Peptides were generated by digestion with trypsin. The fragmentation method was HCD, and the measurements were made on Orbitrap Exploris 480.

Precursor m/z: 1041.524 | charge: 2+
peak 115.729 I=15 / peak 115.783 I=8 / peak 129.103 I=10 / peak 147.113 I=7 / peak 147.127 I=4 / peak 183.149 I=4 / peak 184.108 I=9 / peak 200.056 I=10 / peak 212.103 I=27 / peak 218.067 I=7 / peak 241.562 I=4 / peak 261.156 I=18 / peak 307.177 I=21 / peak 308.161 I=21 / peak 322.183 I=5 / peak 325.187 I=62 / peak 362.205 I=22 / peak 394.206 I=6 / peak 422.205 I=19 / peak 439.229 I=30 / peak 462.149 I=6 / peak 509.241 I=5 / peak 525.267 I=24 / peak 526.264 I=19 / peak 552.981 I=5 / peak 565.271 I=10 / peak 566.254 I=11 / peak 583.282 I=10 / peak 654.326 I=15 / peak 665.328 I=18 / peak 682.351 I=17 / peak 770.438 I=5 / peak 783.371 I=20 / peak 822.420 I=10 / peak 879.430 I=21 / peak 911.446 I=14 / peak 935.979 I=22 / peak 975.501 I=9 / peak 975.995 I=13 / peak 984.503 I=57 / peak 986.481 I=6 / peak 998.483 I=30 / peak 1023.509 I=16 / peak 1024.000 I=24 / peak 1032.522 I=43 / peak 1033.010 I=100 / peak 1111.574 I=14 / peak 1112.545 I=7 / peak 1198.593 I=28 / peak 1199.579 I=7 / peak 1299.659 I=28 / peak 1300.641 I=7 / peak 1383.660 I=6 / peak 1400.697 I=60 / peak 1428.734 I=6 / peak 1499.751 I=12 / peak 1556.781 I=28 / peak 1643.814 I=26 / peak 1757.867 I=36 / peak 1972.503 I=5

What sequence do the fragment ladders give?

Precursor m/z 1041.524 at 2+ works out to 2081.033 Da neutral mass.

y ions: C-terminus first, starting mass water plus a proton (19.018):
y1 147.113: +128.095 = K
y2 261.156: +114.043 = N
y3 362.205: +101.049 = T
y4 525.267: +163.062 = Y
y(n) 911.446: +386.179 = a gap of unknown composition
y(n) 998.483: +87.037 = S
y(n) 1111.574: +113.091 = L/I
y(n) 1198.593: +87.019 = S
y(n) 1299.659: +101.066 = T
y(n) 1400.697: +101.038 = T
y(n) 1499.751: +99.054 = V
y(n) 1556.781: +57.030 = G
y(n) 1643.814: +87.033 = S
y(n) 1757.867: +114.053 = N
End of the y ladder to MH+: 324.17 = a gap of unknown composition

In the b series, reading runs from the N-terminus and begins at a proton (1.007):
b2 212.103: +211.096 = possibly N + P (order not shown)
b3 325.187: +113.084 = L/I
b4 439.229: +114.042 = N
b5 526.264: +87.035 = S
b6 583.282: +57.018 = G
b7 682.351: +99.069 = V
b(n) 1428.734: +746.383 = a gap of unknown composition

b 1428.734 plus y 911.446 differs from the neutral mass plus two protons by 257.13 = possibly A + W, or E + K, or R + T (order not shown)
b 1428.734 plus y 525.267 differs from the neutral mass plus two protons by 129.05 = E

The steps fix [211.096 Da]LNSGVTTSLS[257.13 Da]EYTNK, where a mass stands for residues that they leave open. L is written for L/I.

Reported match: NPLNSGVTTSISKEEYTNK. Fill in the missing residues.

The gap of 211.096 is NP, calculated 211.096.
The gap of 257.13 is KE, calculated 257.138.
Total: 2081.028 Da calculated, 2081.033 Da from the precursor.

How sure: 99%
Interpreted peaks: 147.113 y1; 261.156 y2; 362.205 y3; 525.267 y4; 911.446 y7; 998.483 y8; 1111.574 y9; 1198.593 y10; 1299.659 y11; 1400.697 y12; 1499.751 y13; 1556.781 y14; 1643.814 y15; 822.420 y15^2; 1757.867 y16; 879.430 y16^2; 935.979 y17^2; 984.503 y18^2; 212.103 b2; 325.187 b3; 439.229 b4; 526.264 b5; 583.282 b6; 682.351 b7; 1428.734 b14; 129.103 y1-H2O; 1383.660 y12-NH3; 975.501 y18-H2O^2; 975.995 y18-NH3^2; 307.177 b3-H2O; 308.161 b3-NH3; 422.205 b4-NH3; 509.241 b5-NH3; 565.271 b6-H2O; 566.254 b6-NH3; 665.328 b7-NH3; 184.108 a2; 1032.522 precursor-H2O^2; 1033.010 precursor-NH3^2